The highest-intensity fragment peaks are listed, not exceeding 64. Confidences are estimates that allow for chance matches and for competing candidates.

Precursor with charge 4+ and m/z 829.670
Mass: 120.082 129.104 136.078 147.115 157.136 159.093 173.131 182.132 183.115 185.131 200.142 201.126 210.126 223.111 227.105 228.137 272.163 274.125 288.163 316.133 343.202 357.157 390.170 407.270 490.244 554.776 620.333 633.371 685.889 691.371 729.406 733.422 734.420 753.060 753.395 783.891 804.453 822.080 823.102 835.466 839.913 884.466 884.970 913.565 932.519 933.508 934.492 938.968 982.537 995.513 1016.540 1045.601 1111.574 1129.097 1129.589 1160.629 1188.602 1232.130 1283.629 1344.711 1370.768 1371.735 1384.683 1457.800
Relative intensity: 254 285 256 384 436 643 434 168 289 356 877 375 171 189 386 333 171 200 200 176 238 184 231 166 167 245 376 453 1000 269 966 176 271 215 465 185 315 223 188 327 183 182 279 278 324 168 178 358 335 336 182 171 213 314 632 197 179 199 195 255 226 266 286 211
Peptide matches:
1. AITGLM[+15.9949]SYSN[+0.9840]GTILFDDKPITFSDHQALDK | 55%
2. another sequence or form | 45%
Observed mass: 3314.651 Da
Marked peaks:
* 120.082 = imm(F)
* 129.104 = y1-H2O
* 136.078 = imm(Y)
* 147.115 = y1
* 157.136 = a2
* 185.131 = b2
* 343.202 = b4
* 938.968 = y16²⁺
* 995.513 = y17²⁺
* 1188.602 = y21²⁺
* 1232.130 = y22²⁺

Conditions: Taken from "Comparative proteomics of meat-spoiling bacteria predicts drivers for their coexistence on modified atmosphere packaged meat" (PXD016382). Recorded for this sample: material: bacterial cells; medium: meat simulation medium; time: exponential growth phase. Digestion was done with trypsin. The spectra come from Q Exactive HF-X, and fragmentation was by HCD.